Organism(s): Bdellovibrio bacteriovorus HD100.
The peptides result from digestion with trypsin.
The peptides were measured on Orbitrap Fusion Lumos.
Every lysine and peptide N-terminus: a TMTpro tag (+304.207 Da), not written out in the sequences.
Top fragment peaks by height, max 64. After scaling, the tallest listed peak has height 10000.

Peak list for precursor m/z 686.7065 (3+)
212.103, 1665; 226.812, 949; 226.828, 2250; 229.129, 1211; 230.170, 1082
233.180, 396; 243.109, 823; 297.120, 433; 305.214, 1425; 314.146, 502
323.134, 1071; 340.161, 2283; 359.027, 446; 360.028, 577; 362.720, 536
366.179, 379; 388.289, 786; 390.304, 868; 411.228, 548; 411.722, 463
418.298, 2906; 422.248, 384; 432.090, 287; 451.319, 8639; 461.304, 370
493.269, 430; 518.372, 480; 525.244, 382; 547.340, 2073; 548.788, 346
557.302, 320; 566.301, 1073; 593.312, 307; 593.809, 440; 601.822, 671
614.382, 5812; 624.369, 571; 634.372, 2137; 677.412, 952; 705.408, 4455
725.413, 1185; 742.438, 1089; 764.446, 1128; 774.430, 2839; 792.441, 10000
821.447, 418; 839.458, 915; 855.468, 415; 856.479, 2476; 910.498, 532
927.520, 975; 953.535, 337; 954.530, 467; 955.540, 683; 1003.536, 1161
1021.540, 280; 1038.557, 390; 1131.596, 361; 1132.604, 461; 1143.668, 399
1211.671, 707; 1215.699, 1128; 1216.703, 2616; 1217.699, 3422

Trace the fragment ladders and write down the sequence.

The 3+ precursor at m/z 686.7065 corresponds to a neutral mass of 2057.098 Da.

The y series is read from the C-terminus and starts from water plus a proton (19.018):
y1 451.319: +432.301 = K(+304.21)
y2 614.382: +163.063 = Y
y3 742.438: +128.056 = Q
y4 856.479: +114.041 = N
y5 927.520: +71.041 = A
Between the last y ion and the whole peptide (MH+): 1130.58 = a gap, left open

With a proton (1.007) as the starting point, the b ladder from the N-terminus reads:
b1 418.298: +417.291 = L/I with the terminal +304.21
b2 547.340: +129.042 = E
b3 634.372: +87.032 = S
b4 705.408: +71.036 = A
b5 792.441: +87.033 = S
b7 1003.536: +211.095 = maybe N + P; order not shown
b8 1131.596: +128.060 = Q

That gives LESAS[211.095]QANQYK; these steps do not settle the rest. Leu and Ile weigh the same, so both are written L.

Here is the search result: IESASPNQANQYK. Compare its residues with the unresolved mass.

- PN: calculated 211.096, observed 211.095
Its calculated mass is 2057.104 Da, and the precursor gives 2057.098.

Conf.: 0.99
Ions assigned:
- b5+, 792.441
- y1+, 451.319
- y2+, 614.382
- b4+, 705.408
- b1+, 418.298
- b5-H2O+, 774.430
- y4+, 856.479
- int PNQ, 340.161
- b3+, 634.372
- b2+, 547.340
- int PN, 212.103
- cleaved tag, 305.214
- y3-NH3+, 725.413
- b7+, 1003.536
- a5+, 764.446
- y3+, 742.438
- y5+, 927.520
- a4+, 677.412
- y4-NH3+, 839.458
- a1+, 390.304
- int NQ, 243.109
- y5-NH3+, 910.498
- int NQA, 314.146
- b8+ isotope, 1132.604
- y6-NH3+, 1038.557
- int PNQAN, 525.244
- b8+, 1131.596